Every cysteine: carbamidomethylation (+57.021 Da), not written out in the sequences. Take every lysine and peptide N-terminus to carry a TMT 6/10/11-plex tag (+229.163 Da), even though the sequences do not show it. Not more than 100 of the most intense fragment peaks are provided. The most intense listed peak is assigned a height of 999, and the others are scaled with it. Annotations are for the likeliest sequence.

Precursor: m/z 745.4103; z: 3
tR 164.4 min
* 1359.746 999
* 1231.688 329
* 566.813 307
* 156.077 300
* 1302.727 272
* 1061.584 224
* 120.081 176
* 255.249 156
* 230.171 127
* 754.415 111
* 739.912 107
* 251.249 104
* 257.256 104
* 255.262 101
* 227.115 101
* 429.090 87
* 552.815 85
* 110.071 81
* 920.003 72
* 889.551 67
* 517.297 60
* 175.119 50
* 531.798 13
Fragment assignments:
imm H 110.07
imm F 120.08
y1 156.08
y2 227.12
intact tag 230.17
b7++ 566.81
b6 1061.58
b8 1231.69
b9 1302.73
b10 1359.75
Best match: DKCGAAAVAGFFQILAH
Chance of being right: 90%
Other possibilities: nothing close
Modifications: only the fixed ones; Formula: C96[13C]8H162N24[15N]2O26S; Intensity explained: 72%; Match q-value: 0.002

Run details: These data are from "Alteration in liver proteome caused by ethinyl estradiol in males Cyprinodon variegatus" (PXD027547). Species sampled: Cyprinodon variegatus. The digesting enzyme was trypsin. These spectra were measured on LTQ Orbitrap Elite.